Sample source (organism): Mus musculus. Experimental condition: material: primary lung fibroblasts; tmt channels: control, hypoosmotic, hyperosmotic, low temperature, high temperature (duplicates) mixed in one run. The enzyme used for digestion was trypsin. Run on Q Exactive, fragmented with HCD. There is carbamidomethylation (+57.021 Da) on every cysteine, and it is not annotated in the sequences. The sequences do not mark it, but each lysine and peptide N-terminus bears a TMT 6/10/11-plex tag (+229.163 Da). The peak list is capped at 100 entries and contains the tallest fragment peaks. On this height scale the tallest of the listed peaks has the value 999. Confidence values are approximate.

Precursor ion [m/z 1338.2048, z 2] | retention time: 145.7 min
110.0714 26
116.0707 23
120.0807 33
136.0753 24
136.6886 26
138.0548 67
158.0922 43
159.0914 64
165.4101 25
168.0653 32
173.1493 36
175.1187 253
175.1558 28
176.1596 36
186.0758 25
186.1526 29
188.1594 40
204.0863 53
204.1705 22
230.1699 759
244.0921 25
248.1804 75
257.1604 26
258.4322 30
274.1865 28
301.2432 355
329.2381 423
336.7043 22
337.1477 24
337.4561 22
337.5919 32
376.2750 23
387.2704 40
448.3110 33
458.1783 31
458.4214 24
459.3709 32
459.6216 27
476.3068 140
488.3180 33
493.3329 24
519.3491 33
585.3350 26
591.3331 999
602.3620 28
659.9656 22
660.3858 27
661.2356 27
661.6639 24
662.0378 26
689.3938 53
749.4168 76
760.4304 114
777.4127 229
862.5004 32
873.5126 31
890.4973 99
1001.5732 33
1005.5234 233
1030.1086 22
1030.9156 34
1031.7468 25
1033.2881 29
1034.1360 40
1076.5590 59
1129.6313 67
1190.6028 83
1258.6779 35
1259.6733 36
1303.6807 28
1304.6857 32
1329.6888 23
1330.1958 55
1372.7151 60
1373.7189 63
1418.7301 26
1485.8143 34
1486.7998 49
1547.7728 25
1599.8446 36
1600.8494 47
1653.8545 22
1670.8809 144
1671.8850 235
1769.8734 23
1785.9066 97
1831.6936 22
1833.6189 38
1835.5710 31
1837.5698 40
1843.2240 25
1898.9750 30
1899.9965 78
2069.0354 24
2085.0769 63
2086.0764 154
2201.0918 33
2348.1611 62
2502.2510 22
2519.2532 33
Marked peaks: imm. F at 120.0807 | y1-NH3 at 158.0922 | imm. W at 159.0914 | y1 at 175.1187 | whole tag at 230.1699 | internal-NE at 244.0921 | y2-NH3 at 257.1604 | y2 at 274.1865 | a1 at 301.2432 | b1 at 329.2381 | y3 at 387.2704 | a2 at 448.3110 | b2 at 476.3068 | y4 at 488.3180 | y5-NH3 at 585.3350 | b3 at 591.3331 | y5 at 602.3620 | y6 at 689.3938 | a4 at 749.4168 | y7 at 760.4304 | b4 at 777.4127 | a5 at 862.5004 | y8 at 873.5126 | b5 at 890.4973 | y9 at 1001.5732 | b6 at 1005.5234 | b7 at 1076.5590 | y10 at 1129.6313 | b8 at 1190.6028 | y11 at 1258.6779 | y11 13C at 1259.6733 | b9 at 1303.6807 | b9 13C at 1304.6857 | parent-NH3++ at 1329.6888 | parent-NH3++ 13C at 1330.1958 | y12 at 1372.7151 | y12 13C at 1373.7189 | y14 at 1599.8446 | y14 13C at 1600.8494 | y15-NH3 at 1653.8545 | y15 at 1670.8809 | y15 13C at 1671.8850 | y16 at 1785.9066 | y17 at 1898.9750 | y18 at 2085.0769 | y18 13C at 2086.0764
Proposed sequence: VFDWIDANLNEQQIASNTLVR
Confidence: 99%
Competing matches: nothing close
Elemental formula: C116[13C]4H188N31[15N]O37
Precursor error: +1.2 ppm
Cleavages seen: 20 of 20
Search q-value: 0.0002
Taxon: Mus musculus
Measured neutral mass: 2674.395 Da
Stretches of unproven order: none